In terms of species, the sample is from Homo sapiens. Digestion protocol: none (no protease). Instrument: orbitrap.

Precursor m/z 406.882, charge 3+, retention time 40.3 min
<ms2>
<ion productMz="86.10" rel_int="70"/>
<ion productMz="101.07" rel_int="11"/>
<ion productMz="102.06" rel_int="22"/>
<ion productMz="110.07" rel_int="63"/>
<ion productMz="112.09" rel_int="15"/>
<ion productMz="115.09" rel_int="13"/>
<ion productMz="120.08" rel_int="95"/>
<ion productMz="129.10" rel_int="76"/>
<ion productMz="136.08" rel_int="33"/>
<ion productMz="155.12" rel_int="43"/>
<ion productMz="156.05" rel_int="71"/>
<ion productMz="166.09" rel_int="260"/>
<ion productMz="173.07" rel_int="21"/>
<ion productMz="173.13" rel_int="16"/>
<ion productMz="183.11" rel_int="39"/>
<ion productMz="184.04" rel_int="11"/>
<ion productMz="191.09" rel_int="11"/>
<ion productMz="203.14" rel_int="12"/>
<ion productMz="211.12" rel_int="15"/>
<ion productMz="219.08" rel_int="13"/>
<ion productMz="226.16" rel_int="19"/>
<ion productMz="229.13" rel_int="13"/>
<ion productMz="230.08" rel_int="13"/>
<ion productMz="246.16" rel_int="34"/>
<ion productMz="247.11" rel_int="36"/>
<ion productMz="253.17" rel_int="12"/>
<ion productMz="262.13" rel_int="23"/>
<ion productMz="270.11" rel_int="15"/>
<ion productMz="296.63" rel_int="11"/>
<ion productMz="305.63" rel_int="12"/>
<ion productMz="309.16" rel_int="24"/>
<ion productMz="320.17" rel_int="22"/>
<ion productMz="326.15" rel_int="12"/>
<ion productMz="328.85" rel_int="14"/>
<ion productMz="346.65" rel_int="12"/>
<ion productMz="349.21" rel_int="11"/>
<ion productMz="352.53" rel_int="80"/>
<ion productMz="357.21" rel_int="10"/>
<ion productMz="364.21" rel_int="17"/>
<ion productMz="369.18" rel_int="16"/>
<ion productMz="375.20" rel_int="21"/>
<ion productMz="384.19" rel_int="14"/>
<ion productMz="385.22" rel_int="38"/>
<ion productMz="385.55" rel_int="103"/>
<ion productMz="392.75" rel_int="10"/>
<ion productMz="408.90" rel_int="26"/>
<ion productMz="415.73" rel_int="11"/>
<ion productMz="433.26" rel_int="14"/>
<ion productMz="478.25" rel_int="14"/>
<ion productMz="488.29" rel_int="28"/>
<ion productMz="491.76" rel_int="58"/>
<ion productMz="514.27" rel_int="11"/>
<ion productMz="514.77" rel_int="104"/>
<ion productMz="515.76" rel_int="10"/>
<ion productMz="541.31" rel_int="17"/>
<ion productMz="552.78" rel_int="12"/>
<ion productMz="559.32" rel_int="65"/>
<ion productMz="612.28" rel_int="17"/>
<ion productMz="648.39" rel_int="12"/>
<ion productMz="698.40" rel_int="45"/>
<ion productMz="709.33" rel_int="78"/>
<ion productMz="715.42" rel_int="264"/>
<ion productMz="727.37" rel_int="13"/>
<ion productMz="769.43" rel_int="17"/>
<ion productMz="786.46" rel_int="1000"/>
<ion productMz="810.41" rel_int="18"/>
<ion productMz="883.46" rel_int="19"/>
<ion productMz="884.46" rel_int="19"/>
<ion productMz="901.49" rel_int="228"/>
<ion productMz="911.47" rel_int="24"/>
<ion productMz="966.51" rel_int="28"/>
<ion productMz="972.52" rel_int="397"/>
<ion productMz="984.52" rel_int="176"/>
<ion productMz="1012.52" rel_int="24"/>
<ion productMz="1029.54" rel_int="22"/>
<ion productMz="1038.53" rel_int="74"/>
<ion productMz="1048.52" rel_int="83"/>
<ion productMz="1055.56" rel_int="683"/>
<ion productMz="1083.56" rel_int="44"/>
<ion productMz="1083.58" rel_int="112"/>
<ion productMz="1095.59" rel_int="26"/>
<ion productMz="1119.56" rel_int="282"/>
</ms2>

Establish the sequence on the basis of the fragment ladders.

Precursor: m/z 406.882; charge: 3+; neutral mass: 1217.624 Da.

y series, C-terminal residue first, counted from water plus a proton (19.018):
y2 246.16: +227.14 = a gap, perhaps A + R, or L/I + N, or Q + V
y3 375.20: +129.04 = E
y4 488.29: +113.09 = L/I
y5 559.32: +71.03 = A
y6 715.42: +156.10 = R
y7 786.46: +71.04 = A
y8 901.49: +115.03 = D
y9 972.52: +71.03 = A
y10 1119.56: +147.04 = M(+15.99)
Intact peptide (MH+) less the final y ion: 99.07 = V

Partial sequence: VM(ox)ADARALE{227.14}. Any L could be I.

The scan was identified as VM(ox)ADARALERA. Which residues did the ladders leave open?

The gap of 227.14 is RA, calculated 227.138.
The whole peptide comes to 1217.619 Da, against 1217.624 measured.

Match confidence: secure
Peaks accounted for: 786.46 y7; 1055.56 y10-CH4SO; 972.52 y9; 1119.56 y10; 715.42 y6; 901.49 y8; 385.55 p-CH4SO 3+; 86.10 imm. L/I; 559.32 y5; 698.40 y6-NH3; 183.11 b2-CH4SO; 385.22 y7-NH3 2+; 247.11 b2; 246.16 y2; 488.29 y4; 102.06 imm. E; 375.20 y3; 884.46 y8-NH3; 769.43 y7-NH3; 541.31 y5-H2O; 369.18 b4-CH4SO; 112.09 imm. R-NH3; 478.25 y9-NH3 2+; 229.13 y2-NH3; 219.08 M(ox)A internal; 191.09 M(ox)A-CO internal; 349.21 y6-H2O 2+